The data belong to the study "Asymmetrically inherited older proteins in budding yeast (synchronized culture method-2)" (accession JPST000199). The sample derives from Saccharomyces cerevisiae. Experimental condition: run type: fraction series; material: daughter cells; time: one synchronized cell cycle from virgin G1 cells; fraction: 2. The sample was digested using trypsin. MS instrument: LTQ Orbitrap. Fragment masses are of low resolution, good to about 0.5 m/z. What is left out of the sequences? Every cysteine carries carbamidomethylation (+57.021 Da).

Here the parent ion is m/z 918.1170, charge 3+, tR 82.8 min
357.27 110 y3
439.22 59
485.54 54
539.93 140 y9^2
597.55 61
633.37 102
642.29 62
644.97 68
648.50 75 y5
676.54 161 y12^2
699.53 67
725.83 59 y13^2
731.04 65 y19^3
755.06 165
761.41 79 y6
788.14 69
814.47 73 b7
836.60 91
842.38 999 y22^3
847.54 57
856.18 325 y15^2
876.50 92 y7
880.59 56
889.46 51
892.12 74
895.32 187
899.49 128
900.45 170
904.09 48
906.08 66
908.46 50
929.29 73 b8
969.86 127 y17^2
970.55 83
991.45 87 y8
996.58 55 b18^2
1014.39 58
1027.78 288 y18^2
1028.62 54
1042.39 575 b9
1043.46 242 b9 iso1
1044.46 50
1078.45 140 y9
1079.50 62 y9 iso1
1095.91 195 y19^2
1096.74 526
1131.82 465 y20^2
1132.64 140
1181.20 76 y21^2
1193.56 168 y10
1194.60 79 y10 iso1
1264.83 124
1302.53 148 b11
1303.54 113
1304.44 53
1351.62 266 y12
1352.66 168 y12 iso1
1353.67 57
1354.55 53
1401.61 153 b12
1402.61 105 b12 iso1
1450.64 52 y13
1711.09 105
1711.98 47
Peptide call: IDYVAHDDIPYVSADSDDIYKPIK
Estimated confidence: firm
Monoisotopic mass: 2751.3279 Da
Mass error: +0.4 ppm
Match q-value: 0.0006
Precursor neutral mass: 2751.329 Da
Residues the ladder does not order: I1-D2, P10-Y11, S13-A14, Y20-K21, P22-K24